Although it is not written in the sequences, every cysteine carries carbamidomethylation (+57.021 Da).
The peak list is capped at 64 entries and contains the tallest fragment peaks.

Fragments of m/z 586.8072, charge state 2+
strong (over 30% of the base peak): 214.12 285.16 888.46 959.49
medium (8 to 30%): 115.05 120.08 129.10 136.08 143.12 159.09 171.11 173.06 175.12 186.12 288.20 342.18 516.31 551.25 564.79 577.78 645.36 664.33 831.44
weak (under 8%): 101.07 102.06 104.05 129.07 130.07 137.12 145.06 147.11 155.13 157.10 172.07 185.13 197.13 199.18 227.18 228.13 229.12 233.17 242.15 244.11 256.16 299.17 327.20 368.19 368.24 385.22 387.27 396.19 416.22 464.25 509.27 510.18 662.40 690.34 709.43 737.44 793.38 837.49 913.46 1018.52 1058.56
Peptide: (carb)-AVAGWEEVLR
Certainty: confident, 99%
PTMs: carbamylation on the N-terminus
Chemical formula: C52H81N15O16
Matched intensity: 70%
From protein: ATP-dependent RNA helicase DHX30 (DHX30, Q7L2E3)
Location: 942-951
Observed mass: 1171.600 Da
Annotated peaks: b2 at 214.12 | y7 at 888.46 | y8 at 959.49 | b3 at 285.16 | y5 at 645.36 | y1 at 175.12 | b1 at 115.05 | y6 at 831.44 | internal VA at 171.11 | b4 at 342.18 | internal VA-CO at 143.12 | Imm-W at 159.09 | y4 at 516.31 | a2 at 186.12 | y2 at 288.20 | internal VAG at 228.13 | y9 at 1058.56 | y3 at 387.27 | internal GW at 244.11 | Imm-E at 102.06 | internal AG at 129.07 | y6²⁺ at 416.22 | internal AG-CO at 101.07 | internal EV at 229.12

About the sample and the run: Sampled organism(s): Homo sapiens. The sample: material: cells; strain: 143B.TK- and its rho0 derivative (mixed); method: SILAC labelling, Q Exactive; silac mix: rho0 cells versus parental 143B.TK- cells. The digest was prepared with trypsin. The fragments were produced by HCD.